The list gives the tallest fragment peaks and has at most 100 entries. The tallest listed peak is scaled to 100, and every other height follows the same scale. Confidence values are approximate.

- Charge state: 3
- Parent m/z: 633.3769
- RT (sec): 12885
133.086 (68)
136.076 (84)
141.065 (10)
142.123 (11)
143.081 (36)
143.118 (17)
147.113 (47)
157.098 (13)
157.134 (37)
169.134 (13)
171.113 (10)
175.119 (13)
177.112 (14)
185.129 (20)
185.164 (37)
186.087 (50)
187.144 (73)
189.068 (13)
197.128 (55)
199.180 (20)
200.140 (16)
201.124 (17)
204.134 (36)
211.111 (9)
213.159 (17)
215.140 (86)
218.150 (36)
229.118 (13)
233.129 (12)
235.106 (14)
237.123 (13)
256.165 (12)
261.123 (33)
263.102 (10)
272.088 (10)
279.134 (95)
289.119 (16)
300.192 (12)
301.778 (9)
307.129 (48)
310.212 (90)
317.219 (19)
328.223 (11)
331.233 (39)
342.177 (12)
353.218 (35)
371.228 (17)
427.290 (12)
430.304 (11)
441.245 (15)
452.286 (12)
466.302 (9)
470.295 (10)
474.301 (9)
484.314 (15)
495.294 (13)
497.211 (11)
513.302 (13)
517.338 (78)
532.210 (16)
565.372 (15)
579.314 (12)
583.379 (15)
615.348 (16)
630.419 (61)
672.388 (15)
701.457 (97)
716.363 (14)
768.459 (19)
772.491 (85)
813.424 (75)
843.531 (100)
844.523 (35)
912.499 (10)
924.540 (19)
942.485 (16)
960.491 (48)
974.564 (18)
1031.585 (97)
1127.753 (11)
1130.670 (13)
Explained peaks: 147.113: y1 +K, 218.150: y2 +A, 331.233: y3 +L, 430.304: y4 +V, 517.338: y5 +S, 630.419: y6 +I, 701.457: y7 +A, 772.491: y8 +A, 843.531: y9 +A, 974.564: y10 +M, 1031.585: y11 +G, 1130.670: y12 +V, 215.140: b2 +IT, 328.223: b3 +I, 427.290: b4 +V, 484.314: b5 +G, 583.379: b6 +V, 768.459: b8 +GQ, 924.540: b10 +VG, 200.140: y2-H2O, 201.124: y2-NH3, 197.128: b2-H2O, 310.212: b3-H2O, 466.302: b5-H2O, 565.372: b6-H2O, 187.144: a2, 143.081: AA internal, 157.098: VG internal, 157.134: AI-CO internal, 185.129: AI internal, 185.164: IV-CO internal, 186.087: GQ internal, 189.068: GM internal, 213.159: IV internal, 256.165: VGV internal, 300.192: ISV internal, 342.177: GVGQ internal, 371.228: TIVG internal
ID: ITIVGVGQVGMAAAISVLAK 99%
Modifications: none | Calculated mass: 1897.1071 Da | Explained intensity: 59% | Bond coverage: 17 of 19 | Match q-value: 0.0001 | Precursor neutral mass: 1897.109 Da | Order not fixed by the main ion series: I1-T2, G7-Q8

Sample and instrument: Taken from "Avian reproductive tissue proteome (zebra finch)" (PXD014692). The sample derives from Taeniopygia guttata. The study characterises the germline-restricted chromosome (GRC) of the zebra finch and tests whether GRC-linked gene paralogs are translated. Testes from seven males and ovaries from two females were analysed by gel-fractionated shotgun proteomics, searching for peptides specific to GRC-linked versus autosomal paralogs. Recorded for this sample: run type: fraction series; extract: RIPA buffer protein extract, SDS-PAGE in-gel tryptic digest. Enzyme: trypsin. Instrument: Q Exactive, HCD.